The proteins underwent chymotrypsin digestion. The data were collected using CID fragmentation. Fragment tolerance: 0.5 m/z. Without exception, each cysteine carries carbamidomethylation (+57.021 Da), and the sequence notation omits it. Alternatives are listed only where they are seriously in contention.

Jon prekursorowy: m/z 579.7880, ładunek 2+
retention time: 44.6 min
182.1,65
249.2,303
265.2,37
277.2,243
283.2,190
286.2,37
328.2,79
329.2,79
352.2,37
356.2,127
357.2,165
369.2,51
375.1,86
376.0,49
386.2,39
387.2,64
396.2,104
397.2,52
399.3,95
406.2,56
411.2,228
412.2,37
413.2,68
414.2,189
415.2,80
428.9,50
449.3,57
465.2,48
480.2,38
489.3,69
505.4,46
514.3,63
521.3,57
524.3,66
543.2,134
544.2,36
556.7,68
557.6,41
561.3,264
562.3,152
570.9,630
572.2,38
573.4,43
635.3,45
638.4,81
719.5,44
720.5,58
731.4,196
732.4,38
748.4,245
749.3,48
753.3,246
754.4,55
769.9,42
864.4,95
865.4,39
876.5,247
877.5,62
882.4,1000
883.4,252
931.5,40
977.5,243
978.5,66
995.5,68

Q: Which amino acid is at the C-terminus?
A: Y, tyrosine.

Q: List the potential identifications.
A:
1. YLEDNIKTY (99%)

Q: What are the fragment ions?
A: 182.1 -> y1, 283.2 -> y2, 411.2 -> y3, 524.3 -> y4, 638.4 -> y5, 753.3 -> y6, 882.4 -> y7, 995.5 -> y8, 277.2 -> b2, 406.2 -> b3, 521.3 -> b4, 635.3 -> b5, 748.4 -> b6, 876.5 -> b7, 977.5 -> b8, 265.2 -> y2-H2O, 864.4 -> y7-H2O, 731.4 -> b6-NH3, 249.2 -> a2, 570.9 -> precursor-H2O^2+, 412.2 -> y3 iso1, 732.4 -> b6-NH3 iso1, 749.3 -> b6 iso1, 754.4 -> y6 iso1, 877.5 -> b7 iso1, 883.4 -> y7 iso1